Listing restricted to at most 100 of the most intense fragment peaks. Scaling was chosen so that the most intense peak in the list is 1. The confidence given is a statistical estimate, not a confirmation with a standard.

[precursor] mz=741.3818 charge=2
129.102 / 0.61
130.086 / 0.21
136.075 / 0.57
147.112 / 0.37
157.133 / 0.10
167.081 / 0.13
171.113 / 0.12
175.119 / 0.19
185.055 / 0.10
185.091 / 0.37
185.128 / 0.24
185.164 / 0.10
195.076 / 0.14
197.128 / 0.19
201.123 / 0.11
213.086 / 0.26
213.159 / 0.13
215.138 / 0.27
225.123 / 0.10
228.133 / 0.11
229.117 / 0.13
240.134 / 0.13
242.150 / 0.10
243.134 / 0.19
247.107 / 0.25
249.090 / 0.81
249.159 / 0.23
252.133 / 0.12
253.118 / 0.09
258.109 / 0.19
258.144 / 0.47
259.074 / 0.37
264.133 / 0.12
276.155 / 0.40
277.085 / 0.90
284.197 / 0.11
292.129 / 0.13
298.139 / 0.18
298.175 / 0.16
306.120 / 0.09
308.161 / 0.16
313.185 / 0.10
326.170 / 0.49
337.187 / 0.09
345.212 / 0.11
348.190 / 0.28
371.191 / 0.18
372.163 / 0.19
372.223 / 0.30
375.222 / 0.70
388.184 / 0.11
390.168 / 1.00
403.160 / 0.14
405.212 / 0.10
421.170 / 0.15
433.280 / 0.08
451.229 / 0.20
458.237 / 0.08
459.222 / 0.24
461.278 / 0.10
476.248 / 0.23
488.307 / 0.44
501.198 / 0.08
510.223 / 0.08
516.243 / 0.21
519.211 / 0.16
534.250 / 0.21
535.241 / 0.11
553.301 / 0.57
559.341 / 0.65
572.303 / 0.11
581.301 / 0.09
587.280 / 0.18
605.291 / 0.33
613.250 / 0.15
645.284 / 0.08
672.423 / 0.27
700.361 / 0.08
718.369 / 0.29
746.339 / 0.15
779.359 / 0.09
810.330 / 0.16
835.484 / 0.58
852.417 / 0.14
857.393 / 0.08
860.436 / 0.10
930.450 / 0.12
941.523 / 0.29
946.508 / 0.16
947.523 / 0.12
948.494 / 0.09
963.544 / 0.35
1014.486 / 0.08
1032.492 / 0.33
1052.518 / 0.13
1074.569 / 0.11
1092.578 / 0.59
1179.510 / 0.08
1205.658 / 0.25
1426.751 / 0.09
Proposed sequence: M(+15.99)ELEQYIAIVEK [high, 99%]
Modified residues: oxidation on M1; Molecular formula: C66H108N14O22S; Matched intensity: 63%; Backbone bonds with an ion: 10 of 11; Observed mass: 1480.749 Da
Peaks accounted for: 147.112 [y1]; 276.155 [y2]; 375.222 [y3]; 488.307 [y4]; 559.341 [y5]; 672.423 [y6]; 835.484 [y7]; 963.544 [y8]; 1092.578 [y9]; 1205.658 [y10]; 277.085 [b2]; 390.168 [b3]; 519.211 [b4]; 810.330 [b6]; 129.102 [y1-H2O]; 130.086 [y1-NH3]; 258.144 [y2-H2O]; 946.508 [y8-NH3]; 1074.569 [y9-H2O]; 213.086 [b2-CH4SO]; 259.074 [b2-H2O]; 326.170 [b3-CH4SO]; 372.163 [b3-H2O]; 501.198 [b4-H2O]; 930.450 [b8-CH4SO]; 249.090 [a2]; 157.133 [int IA-CO]; 185.128 [int IA]; 185.164 [int IV-CO]; 201.123 [int VE-CO]; 213.159 [int IV]; 215.138 [int EL-CO]; 225.123 [int EL-H2O]; 229.117 [int VE]; 243.134 [int EL]; 258.109 [int EQ]; 264.133 [int QY-CO]; 284.197 [int AIV]; 292.129 [int QY]; 348.190 [int YIA]; 371.191 [int LEQ]; 403.160 [int EQY-H2O]; 405.212 [int QYI]; 421.170 [int EQY]; 476.248 [int QYIA]; 534.250 [int LEQY]; 136.075 [Imm-Y]

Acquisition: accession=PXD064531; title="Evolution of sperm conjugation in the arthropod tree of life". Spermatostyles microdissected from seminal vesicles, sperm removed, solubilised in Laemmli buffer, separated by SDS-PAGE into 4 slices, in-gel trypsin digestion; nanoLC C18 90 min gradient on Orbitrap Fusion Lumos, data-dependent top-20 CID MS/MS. Recorded for this sample: organism: Cuerna striata; material: spermatostyles (pooled from several males); extract: SDS-PAGE gel slice, in-gel tryptic digest; fraction: gel slice 4. Digestion of the proteins employed trypsin. Analysis was carried out on Orbitrap Fusion Lumos.